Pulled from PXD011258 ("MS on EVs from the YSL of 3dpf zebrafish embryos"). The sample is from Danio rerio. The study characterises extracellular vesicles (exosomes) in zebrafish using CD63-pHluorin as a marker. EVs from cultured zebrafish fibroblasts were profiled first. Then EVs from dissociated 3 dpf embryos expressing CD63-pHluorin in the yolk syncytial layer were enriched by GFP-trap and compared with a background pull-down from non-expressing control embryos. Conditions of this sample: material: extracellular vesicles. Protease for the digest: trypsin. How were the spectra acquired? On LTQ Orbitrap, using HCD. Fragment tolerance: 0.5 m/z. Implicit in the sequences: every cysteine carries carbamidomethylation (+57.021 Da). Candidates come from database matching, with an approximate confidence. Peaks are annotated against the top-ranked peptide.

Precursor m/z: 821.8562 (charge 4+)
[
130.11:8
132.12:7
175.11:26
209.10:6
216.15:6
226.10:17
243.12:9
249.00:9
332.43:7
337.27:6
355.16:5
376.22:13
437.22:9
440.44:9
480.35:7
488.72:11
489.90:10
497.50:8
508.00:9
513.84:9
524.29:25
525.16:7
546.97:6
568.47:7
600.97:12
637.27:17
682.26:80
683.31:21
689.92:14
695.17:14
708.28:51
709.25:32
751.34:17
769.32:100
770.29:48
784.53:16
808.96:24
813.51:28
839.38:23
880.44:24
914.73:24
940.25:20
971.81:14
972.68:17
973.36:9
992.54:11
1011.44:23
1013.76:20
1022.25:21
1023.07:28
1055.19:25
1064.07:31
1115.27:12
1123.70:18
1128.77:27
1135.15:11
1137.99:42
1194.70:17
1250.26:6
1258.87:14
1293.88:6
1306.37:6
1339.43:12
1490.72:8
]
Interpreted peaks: 175.11 -> y1 +R, 437.22 -> y3 +FD, 524.29 -> y4 +S, 682.26 -> y6 +GT, 769.32 -> y7 +S, 1011.44 -> y9 +NQ, 568.47 -> b9(2+), 1490.72 -> b12 +NQI, 914.73 -> b15(2+) +HEA, 971.81 -> b16(2+) +D, 1022.25 -> b17(2+) +T, 1194.70 -> b20(2+) +TEN, 1258.87 -> b21(2+) +Q, 839.38 -> b21(3+), 751.34 -> y7-18, 880.44 -> y8-17, 216.15 -> b2-17, 1064.07 -> b18-18(2+), 525.16 -> y4 isotope, 683.31 -> y6 isotope, 770.29 -> y7 isotope
Rank 1: MTVAHM[+15.9949]WFDNQIHEADTTENQSGTSFDR
ID confidence: 60%
Other contenders: M[+15.9949]TVAHMWFDNQIHEADTTENQSGTSFDR (30%)